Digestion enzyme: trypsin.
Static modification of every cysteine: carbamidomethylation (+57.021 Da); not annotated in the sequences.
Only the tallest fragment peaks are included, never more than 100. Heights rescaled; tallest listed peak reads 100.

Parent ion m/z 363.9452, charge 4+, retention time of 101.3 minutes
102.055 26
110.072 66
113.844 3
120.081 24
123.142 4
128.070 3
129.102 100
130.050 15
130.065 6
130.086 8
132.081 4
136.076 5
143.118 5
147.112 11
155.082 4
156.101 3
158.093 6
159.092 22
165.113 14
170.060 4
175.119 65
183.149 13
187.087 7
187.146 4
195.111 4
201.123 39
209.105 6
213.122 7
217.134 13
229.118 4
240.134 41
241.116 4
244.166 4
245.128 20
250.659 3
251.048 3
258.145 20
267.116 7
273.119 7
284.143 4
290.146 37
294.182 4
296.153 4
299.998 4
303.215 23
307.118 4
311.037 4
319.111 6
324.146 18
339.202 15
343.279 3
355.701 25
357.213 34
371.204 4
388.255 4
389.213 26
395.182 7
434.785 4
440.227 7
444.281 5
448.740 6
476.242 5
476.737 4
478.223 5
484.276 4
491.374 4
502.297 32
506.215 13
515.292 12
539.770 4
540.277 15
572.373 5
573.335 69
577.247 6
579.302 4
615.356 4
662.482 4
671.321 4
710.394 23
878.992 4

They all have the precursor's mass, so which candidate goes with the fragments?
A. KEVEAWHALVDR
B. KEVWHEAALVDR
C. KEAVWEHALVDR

It's A: KEVEAWHALVDR.

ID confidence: high, 99%
Annotation: y5 at 573.335, immonium H at 110.072, y1 at 175.119, b2-H2O at 240.134, int(EV-CO) at 201.123, y2 at 290.146, b3 at 357.213, y4 at 502.297, y3 at 389.213, immonium E at 102.055, y6^2+ at 355.701, y6 at 710.394, immonium W at 159.092, b2 at 258.145, int(WH) at 324.146, b3-H2O at 339.202, y2-NH3 at 273.119, y7-NH3^2+ at 440.227, int(AWH) at 395.182, y7^2+ at 448.740, y1-NH3 at 158.093, int(HA) at 209.105, b8^2+ at 476.242, int(EV) at 229.118, y9-H2O^2+ at 539.770, y3^2+ at 195.111, int(WH-CO) at 296.153, b2-NH3 at 241.116, y3-H2O at 371.204